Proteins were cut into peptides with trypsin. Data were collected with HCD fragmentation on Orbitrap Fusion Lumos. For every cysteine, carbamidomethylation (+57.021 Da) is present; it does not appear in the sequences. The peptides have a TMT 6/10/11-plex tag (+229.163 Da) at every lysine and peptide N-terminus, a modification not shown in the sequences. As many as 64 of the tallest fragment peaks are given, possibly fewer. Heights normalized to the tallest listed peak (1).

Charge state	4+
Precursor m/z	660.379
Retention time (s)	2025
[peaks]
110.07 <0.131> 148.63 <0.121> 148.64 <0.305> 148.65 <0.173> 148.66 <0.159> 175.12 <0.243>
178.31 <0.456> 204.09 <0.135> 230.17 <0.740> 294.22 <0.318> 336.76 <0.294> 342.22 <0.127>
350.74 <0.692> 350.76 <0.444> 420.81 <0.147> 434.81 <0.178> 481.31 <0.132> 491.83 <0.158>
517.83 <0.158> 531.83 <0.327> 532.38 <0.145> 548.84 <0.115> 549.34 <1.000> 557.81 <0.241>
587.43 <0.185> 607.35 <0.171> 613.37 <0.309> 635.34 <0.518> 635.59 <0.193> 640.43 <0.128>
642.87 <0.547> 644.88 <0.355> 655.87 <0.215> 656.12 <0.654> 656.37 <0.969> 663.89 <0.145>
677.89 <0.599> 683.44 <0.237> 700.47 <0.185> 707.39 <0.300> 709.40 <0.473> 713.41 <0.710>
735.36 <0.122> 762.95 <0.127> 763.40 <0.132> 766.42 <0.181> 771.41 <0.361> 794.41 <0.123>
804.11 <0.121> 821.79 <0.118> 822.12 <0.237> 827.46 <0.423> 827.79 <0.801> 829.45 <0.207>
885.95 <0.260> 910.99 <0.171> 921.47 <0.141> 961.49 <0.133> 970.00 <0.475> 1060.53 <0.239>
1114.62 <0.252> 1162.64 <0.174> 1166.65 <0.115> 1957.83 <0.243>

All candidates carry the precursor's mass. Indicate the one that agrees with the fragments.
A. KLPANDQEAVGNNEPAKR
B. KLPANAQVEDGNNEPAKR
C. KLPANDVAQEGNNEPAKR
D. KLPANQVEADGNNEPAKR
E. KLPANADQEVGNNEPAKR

KLPANDQEAVGNNEPAKR, choice A. The b and y ion matches total 21 for A, 16 for B, 18 for C, 16 for D and 18 for E.

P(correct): 0.99
Peak annotations: y1 175.12 | tag ion 230.17 | b1^2+ 294.22 | y4-NH3^2+ 342.22 | y4^2+ 350.74 | b2^2+ 350.76 | b4^2+ 434.81 | b5^2+ 491.83 | y2 532.38 | b6^2+ 549.34 | y8^2+ 557.81 | b1 587.43 | y9^2+ 607.35 | b7^2+ 613.37 | y10^2+ 642.87 | precursor-H2O^4+ 655.87 | precursor-NH3^4+ 656.12 | precursor-NH3^4+ M+1 656.37 | b8^2+ 677.89 | y4-NH3 683.44 | y4 700.47 | y11^2+ 707.39 | b9^2+ 713.41 | y12^2+ 771.41 | y14^2+ 885.95 | y15^2+ 921.47 | y8 1114.62